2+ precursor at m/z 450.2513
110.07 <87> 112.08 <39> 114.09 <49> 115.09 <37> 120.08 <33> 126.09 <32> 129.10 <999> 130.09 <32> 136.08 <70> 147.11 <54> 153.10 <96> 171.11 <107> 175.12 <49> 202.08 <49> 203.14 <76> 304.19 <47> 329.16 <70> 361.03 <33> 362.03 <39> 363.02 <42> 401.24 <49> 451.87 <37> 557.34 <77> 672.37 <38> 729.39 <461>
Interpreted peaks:
175.12  y1+
557.34  y5+
672.37  y6+
729.39  y7+
171.11  b2+
153.10  b2-H2O+
Call: LGGDLATPR
Match probability: 99%
Modifications: none
Elemental formula: C38H66N12O13
Theoretical neutral mass: 898.4872 Da
Precursor mass error: +0.9 ppm
Protein: Endosialin (CD248, A0A3Q2HA78)
Species: Equus caballus
Cleavage: one end was not made by the enzyme
Stretches of unproven order: L1-G2, L5-P8

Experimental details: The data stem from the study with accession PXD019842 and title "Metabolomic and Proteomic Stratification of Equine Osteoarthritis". Sample origin: Equus caballus. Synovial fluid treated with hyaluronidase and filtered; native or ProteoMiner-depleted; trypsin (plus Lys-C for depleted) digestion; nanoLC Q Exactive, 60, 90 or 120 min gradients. Sample details: material: synovial fluid; extract: ProteoMiner depleted. Protease used: trypsin. For these measurements the instrument was Q Exactive.